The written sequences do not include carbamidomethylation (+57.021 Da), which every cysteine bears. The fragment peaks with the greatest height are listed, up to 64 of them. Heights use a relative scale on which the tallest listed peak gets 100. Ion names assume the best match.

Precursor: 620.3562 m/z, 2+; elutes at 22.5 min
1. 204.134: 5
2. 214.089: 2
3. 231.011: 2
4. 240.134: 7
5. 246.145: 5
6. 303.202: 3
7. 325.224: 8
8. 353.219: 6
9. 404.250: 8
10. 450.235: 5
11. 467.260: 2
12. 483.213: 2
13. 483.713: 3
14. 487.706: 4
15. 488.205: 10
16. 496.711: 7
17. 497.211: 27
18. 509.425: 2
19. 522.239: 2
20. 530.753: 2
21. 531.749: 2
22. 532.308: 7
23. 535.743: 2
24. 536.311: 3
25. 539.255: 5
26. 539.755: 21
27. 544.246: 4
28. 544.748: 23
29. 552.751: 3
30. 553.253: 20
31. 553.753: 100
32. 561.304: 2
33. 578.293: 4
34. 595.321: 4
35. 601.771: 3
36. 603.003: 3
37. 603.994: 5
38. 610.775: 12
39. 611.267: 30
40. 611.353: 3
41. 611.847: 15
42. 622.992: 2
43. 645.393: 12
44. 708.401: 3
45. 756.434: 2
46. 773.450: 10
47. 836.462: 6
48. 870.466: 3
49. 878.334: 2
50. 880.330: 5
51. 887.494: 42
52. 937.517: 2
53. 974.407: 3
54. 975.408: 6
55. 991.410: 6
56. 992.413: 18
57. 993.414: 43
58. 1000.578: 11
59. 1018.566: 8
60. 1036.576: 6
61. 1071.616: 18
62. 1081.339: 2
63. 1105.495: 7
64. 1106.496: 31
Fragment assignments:
- 204.13: y_2
- 240.13: b_3
- 303.20: y_3
- 325.22: a_4
- 353.22: b_4
- 404.25: y_4
- 450.24: b_5-NH3
- 467.26: b_5
- 532.31: y_5
- 536.31: y_10++
- 578.29: b_6-NH3
- 595.32: b_6
- 611.35: p-H2O++
- 611.85: p-NH3++
- 645.39: y_6
- 708.40: b_7
- 773.45: y_7
- 836.46: b_8
- 870.47: y_8-NH3
- 887.49: y_8
- 937.52: b_9
- 1000.58: y_9
- 1018.57: b_10-H2O
- 1036.58: b_10
- 1071.62: y_10
Peptide: PAAINQLQTVGK (90%)
Modifications: none; Monoisotopic mass: 1238.6983 Da; Mass error: -0.4 ppm; Explained intensity: 32%; Bond coverage: 9 of 11; Order taken from the database: P1-A2, G11-K12

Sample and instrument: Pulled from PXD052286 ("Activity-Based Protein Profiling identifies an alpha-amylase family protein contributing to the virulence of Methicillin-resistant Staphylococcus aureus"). The sample derives from Staphylococcus aureus. Proteolytic enzyme: trypsin. Fragmentation was carried out by CID, with LTQ Orbitrap as the instrument.